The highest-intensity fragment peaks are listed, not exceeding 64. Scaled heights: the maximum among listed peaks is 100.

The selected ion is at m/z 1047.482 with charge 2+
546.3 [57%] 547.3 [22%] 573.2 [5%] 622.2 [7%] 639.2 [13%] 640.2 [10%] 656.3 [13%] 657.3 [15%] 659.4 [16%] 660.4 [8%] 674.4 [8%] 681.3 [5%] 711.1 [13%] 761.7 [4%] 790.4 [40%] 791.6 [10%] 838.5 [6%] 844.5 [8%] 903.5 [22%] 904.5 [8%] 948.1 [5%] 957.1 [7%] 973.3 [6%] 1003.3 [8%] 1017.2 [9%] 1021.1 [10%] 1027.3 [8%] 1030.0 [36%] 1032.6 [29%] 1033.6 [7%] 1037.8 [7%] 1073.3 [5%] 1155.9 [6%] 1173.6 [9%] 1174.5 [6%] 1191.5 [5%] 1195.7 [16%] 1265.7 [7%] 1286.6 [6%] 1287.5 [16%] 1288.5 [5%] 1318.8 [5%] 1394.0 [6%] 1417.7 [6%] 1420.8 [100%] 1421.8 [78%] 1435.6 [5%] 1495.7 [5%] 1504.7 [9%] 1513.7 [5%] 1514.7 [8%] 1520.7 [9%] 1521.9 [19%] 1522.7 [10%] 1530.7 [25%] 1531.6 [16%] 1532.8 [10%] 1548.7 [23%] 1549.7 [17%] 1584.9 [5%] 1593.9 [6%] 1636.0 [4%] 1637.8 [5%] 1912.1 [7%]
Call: GNDDGNTPQYEIMIGNVTR
Estimated probability: 99%
Chemical formula: C86H136N26O33S
Intensity explained: 70%
Residues the ladder does not order: G1-G5, P8-Q9, G15-R19
Ion assignments: 1420.8 [y12] | 1421.8 [y12 M+1] | 546.3 [y5] | 790.4 [y7] | 1032.6 [y9] | 1530.7 [b14-H2O] | 1548.7 [b14] | 547.3 [y5 M+1] | 903.5 [y8] | 1521.9 [y13] | 1549.7 [b14 M+1] | 1195.7 [y10] | 659.4 [y6] | 1287.5 [b12-NH3] | 657.3 [b7-NH3] | 711.1 [y12 2+] | 656.3 [b7-H2O] | 791.6 [y7 M+1] | 1522.7 [y13 M+1] | 1504.7 [y13-NH3] | 1520.7 [a14] | 660.4 [y6 M+1] | 674.4 [b7] | 1033.6 [y9 M+1] | 1286.6 [b12-H2O] | 1417.7 [b13-H2O] | 1191.5 [b11] | 573.2 [b6] | 1288.5 [b12-NH3 M+1] | 1435.6 [b13] | 1636.0 [y14]

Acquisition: Species in the dataset: Bathymodiolus thermophilus and Bathymodiolus azoricus. The protease used was trypsin. Fragment masses are of low resolution, good to about 0.5 m/z.